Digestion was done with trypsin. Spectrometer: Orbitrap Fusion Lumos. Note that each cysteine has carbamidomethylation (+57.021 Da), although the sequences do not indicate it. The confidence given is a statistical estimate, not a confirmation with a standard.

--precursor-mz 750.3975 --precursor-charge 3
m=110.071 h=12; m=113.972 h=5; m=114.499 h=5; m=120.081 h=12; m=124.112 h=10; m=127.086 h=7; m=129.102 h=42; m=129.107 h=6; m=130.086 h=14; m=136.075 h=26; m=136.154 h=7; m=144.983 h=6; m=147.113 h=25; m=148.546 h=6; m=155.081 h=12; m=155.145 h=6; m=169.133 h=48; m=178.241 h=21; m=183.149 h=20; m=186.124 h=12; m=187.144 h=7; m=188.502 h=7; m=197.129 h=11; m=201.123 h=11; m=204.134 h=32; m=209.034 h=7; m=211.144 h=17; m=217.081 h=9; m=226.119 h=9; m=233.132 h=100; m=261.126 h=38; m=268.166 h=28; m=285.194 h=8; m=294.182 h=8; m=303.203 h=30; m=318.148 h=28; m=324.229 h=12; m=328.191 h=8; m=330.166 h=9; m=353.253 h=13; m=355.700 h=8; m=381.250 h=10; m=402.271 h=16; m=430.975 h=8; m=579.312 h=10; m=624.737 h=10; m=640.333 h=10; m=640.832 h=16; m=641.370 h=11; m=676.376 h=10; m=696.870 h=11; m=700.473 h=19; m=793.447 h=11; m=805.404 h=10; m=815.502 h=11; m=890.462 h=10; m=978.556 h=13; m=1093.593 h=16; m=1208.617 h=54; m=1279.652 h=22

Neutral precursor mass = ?
2248.171 Da, where the mass equals 3 times (m/z − 1.00728).

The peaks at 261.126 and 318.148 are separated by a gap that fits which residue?
The gap amounts to 57.022; the matching residue is glycine (G) at residue mass 57.021.

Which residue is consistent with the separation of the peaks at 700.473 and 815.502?
Delta = 115.029; match: aspartate (D) (residue mass 115.027).

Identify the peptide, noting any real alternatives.
M[Oxidation]IGPIISELAN[Deamidated]DYDGKIVVGK
Est. probability: 99%

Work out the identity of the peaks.
127.086 = internal-GP-CO; 129.102 = y1-H2O; 130.086 = y1-NH3; 136.075 = imm. Y; 147.113 = y1; 155.081 = internal-GP; 183.149 = internal-PI-CO; 186.124 = y2-H2O; 197.129 = b2-CH4SO; 201.123 = internal-IS; 204.134 = y2; 211.144 = internal-PI; 217.081 = internal-SE; 233.132 = a2; 261.126 = b2; 268.166 = internal-IGP; 285.194 = y3-H2O; 303.203 = y3; 318.148 = b3; 324.229 = internal-PII; 330.166 = internal-ISE; 381.250 = internal-IGPI; 402.271 = y4; 640.333 = y12²⁺; 640.832 = y12²⁺+i; 641.370 = b6; 696.870 = y13²⁺; 700.473 = y7; 793.447 = b8-CH4SO; 815.502 = y8; 978.556 = y9; 1093.593 = y10; 1208.617 = y11; 1279.652 = y12

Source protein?
Thioredoxin (trxA, A0A0H5B082), residues 34 to 54.

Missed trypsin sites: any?
Missed after K16; count 1.

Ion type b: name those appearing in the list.
b2, b3 and b6.